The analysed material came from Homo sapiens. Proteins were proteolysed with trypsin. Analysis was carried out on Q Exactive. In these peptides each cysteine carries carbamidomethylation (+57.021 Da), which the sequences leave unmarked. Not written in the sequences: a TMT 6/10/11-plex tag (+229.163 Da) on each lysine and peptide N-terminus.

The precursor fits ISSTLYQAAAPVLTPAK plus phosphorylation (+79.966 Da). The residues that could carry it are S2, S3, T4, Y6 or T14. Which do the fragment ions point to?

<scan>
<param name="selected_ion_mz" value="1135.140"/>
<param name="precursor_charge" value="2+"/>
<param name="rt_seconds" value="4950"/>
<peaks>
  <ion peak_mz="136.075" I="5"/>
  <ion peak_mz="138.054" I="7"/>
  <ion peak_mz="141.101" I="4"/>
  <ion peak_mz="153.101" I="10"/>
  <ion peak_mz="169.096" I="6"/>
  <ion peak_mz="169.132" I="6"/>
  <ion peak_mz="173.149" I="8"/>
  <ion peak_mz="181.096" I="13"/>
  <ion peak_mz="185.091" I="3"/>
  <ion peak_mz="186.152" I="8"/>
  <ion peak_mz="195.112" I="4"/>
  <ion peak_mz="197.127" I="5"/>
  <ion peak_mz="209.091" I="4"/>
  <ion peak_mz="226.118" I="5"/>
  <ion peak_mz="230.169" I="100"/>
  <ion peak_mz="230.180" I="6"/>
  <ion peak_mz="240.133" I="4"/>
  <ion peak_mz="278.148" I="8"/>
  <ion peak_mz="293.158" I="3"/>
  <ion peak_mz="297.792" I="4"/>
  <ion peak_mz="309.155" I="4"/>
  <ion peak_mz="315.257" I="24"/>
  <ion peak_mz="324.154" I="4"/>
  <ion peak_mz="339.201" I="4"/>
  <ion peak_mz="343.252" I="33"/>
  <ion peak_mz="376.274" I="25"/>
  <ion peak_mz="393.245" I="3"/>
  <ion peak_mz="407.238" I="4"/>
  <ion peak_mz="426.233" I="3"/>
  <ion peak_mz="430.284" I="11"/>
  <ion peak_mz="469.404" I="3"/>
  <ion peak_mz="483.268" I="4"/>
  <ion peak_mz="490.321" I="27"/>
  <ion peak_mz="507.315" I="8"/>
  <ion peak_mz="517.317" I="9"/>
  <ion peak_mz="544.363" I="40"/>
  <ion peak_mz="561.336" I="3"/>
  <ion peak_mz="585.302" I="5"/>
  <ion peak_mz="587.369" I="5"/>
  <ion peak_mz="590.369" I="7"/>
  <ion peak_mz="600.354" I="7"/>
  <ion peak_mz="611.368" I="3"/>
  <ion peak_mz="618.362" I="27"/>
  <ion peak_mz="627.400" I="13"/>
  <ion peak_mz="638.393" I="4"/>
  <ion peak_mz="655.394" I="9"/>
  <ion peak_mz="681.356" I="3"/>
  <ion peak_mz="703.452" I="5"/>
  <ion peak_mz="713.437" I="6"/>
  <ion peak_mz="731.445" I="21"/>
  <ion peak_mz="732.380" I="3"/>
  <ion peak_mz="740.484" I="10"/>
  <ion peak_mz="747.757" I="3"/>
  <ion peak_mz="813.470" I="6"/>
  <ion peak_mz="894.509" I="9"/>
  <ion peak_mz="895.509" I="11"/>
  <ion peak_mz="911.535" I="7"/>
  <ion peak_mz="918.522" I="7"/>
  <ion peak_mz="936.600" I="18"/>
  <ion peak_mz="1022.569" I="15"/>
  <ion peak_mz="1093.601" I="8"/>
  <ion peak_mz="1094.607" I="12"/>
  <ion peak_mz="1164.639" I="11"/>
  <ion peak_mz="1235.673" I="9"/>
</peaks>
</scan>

Site assignment: T14 (ISSTLYQAAAPVLT(ph)PAK). Fits T14, not Y6: b6+ at 894.509, b7+ at 1022.569 and b9+ at 1164.639. The signal assigned to b4+ at 618.362, b5+ at 731.445 and b7+ at 1022.569 is compatible with T14 and not with T4. The fragment evidence, b4+ at 618.362, b5+ at 731.445 and b7+ at 1022.569, agrees with T14 but not with S3.

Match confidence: confident
Annotated peaks: 230.17: cleaved tag, 544.36: y3+, 343.25: b1+, 618.36: b4+, 376.27: y1+, 315.26: a1+, 731.45: b5+, 936.60: y7-H3PO4+, 1022.57: b7+, 627.40: y4-H3PO4+, 1164.64: b9+, 430.28: b2+, 740.48: y5-H3PO4+, 517.32: b3+, 894.51: b6+, 1235.67: b10+, 1093.60: b8+, 600.35: b4-H2O+, 590.37: a4+, 169.10: internal AP, 169.13: internal PV-CO, 713.44: b5-H2O+, 197.13: internal PV, 703.45: a5+, 136.08: Imm-Y, 141.10: internal AP-CO, 339.20: internal AAPV, 240.13: internal AAP